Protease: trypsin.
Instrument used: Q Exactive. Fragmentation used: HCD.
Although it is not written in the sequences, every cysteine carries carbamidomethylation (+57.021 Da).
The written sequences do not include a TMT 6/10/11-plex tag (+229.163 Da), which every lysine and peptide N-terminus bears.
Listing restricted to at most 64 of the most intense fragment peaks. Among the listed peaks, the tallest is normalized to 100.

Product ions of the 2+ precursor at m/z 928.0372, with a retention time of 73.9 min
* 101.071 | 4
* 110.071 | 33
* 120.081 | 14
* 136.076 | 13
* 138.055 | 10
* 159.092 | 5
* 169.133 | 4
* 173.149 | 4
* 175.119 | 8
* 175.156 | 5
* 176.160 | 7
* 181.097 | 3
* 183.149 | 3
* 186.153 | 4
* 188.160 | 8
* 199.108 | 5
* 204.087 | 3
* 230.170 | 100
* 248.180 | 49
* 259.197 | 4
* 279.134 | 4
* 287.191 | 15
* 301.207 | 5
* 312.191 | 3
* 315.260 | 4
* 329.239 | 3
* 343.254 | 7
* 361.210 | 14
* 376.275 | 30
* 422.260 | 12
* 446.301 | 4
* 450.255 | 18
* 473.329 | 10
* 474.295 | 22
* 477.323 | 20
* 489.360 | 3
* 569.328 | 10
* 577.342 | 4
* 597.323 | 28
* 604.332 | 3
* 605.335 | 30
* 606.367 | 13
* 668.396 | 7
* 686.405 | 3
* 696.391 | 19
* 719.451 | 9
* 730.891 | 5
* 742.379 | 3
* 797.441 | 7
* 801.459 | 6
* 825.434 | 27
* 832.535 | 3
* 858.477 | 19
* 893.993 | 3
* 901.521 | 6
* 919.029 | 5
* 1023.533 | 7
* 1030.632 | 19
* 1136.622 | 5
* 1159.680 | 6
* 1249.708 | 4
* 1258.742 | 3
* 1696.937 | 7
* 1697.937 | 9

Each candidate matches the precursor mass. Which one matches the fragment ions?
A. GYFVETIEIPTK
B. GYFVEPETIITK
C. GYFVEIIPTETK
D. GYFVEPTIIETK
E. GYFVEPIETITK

D.

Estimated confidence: confident, 99%
Peak identities: 120.081 imm. F, 136.076 imm. Y, 230.170 intact tag, 259.197 a1, 287.191 b1, 312.191 internal PTI, 376.275 y1, 422.260 a2, 450.255 b2, 477.323 y2, 569.328 a3, 597.323 b3, 606.367 y3, 668.396 a4, 696.391 b4, 719.451 y4, 797.441 a5, 825.434 b5, 832.535 y5, 919.029 prec-18^2, 1023.533 b7, 1030.632 y7, 1136.622 b8, 1159.680 y8, 1249.708 b9, 1258.742 y9